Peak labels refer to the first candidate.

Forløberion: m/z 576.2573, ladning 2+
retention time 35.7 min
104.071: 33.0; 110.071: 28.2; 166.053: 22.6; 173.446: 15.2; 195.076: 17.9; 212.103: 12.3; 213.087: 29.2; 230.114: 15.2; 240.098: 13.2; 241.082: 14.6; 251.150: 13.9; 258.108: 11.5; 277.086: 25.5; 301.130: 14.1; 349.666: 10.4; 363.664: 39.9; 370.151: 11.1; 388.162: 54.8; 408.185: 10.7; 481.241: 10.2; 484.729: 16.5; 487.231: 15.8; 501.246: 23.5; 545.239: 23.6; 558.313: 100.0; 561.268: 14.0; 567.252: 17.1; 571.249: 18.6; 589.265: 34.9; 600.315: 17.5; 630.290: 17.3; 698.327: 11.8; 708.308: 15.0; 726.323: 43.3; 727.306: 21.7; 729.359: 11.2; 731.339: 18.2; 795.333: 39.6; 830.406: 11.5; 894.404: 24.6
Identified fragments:
166.053 → y1 +M[Oxidation]
545.239 → y4 +HIE
708.308 → y5 +Y
795.333 → y6 +S
894.404 → y7 +V
258.108 → b2 +QE
277.086 → y2-H2O
481.241 → y4-CH4SO
731.339 → y6-CH4SO
830.406 → y7-CH4SO
240.098 → b2-H2O
241.082 → b2-NH3
589.265 → b5-H2O
726.323 → b6-H2O
727.306 → b6-NH3
363.664 → b6-H2O^2
484.729 → b8-H2O^2
230.114 → a2
567.252 → p-H2O^2
251.150 → HI internal
301.130 → YH internal
370.151 → SYH-H2O internal
388.162 → SYH internal
487.231 → VSYH internal
501.246 → SYHI internal
110.071 → Imm-H
Assignment: QEVSYHIEM[Oxidation] [near certain, 99%]
Modifications: oxidation on M9 | Monoisotopic mass: 1150.4965 Da | Mass error: +3.1 ppm | Protein: Kinesin-like protein KIF14 (KIF14, Q15058) | Residues: 484-492 | Protein's organism: Homo sapiens | Neutral mass: 1150.500 Da | Order not shown by the fragments: Q1-E2, H6-E8

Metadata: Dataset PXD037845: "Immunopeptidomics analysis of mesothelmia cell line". The analysed material came from Homo sapiens. The peptides were analyzed without enzymatic digestion. Measured on Orbitrap Fusion.